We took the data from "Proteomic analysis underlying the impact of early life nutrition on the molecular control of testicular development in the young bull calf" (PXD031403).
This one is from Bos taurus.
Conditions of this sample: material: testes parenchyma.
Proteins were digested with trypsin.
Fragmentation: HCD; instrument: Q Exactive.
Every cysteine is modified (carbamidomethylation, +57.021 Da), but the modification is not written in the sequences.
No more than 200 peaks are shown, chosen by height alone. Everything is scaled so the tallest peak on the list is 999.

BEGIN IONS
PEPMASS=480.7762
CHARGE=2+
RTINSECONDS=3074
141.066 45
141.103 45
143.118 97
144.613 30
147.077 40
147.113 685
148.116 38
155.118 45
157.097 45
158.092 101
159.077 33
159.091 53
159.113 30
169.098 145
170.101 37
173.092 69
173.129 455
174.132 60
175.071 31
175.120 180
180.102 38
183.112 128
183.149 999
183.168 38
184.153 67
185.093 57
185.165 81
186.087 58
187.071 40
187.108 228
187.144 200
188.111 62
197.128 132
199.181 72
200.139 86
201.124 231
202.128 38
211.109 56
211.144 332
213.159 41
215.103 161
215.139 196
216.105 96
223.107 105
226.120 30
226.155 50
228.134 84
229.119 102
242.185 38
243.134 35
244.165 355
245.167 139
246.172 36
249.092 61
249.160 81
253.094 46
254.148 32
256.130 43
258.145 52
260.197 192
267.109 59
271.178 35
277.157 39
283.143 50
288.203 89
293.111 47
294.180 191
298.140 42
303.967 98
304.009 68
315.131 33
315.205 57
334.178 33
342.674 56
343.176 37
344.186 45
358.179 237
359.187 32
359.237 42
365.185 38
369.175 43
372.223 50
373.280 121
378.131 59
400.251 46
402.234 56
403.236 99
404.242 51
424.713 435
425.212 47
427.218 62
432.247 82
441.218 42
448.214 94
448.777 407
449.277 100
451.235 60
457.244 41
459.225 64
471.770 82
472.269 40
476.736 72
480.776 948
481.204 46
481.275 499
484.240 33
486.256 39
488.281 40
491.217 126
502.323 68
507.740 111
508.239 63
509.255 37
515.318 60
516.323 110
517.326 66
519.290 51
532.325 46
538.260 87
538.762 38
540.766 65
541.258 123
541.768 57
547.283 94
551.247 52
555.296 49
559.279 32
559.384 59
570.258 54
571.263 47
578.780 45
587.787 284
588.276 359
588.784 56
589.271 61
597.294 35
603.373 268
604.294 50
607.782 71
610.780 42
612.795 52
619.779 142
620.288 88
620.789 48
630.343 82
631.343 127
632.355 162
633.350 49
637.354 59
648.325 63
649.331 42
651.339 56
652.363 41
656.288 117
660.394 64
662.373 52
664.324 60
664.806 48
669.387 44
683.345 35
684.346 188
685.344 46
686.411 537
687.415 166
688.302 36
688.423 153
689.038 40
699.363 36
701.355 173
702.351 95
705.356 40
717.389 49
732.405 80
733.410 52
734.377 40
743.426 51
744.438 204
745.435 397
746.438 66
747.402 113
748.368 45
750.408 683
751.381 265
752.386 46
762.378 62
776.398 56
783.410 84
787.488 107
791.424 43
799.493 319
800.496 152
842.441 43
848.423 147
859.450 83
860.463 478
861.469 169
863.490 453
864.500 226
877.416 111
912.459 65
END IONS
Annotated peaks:
| m/z | ion |
|---|---|
| 147.113 | y1 |
| 260.197 | y2 |
| 373.280 | y3 |
| 502.323 | y4 |
| 603.373 | y5 |
| 750.408 | y6 |
| 863.490 | y7 |
| 432.247 | y7++ |
| 211.144 | b2 |
| 358.179 | b3 |
| 459.225 | b4 |
| 588.276 | b5 |
| 701.355 | b6 |
| 242.185 | y2-H2O |
| 686.411 | y6-CH4SO |
| 732.405 | y6-H2O |
| 799.493 | y7-CH4SO |
| 400.251 | y7-CH4SO++ |
| 294.180 | b3-CH4SO |
| 441.218 | b4-H2O |
| 570.258 | b5-H2O |
| 637.354 | b6-CH4SO |
| 683.345 | b6-H2O |
| 183.149 | a2 |
| 448.777 | precursor-CH4SO++ |
| 471.770 | precursor-H2O++ |
| 480.776 | precursor++ |
| 378.131 | int. M(ox)TE |
| 491.217 | int. LM(ox)TE |
| 148.116 | y1 13C |
| 184.153 | a2 13C |
| 449.277 | precursor-CH4SO++ 13C |
| 472.269 | precursor-H2O++ 13C |
| 481.275 | precursor++ 13C |
| 687.415 | y6-CH4SO 13C |
| 733.410 | y6-H2O 13C |
| 800.496 | y7-CH4SO 13C |
| 864.500 | y7 13C |
Top candidate: PLM(ox)TELLK (confident)
Elemental formula: C43H77N9O13S
Precursor mass error: +1.8 ppm
Neutral mass: 959.538 Da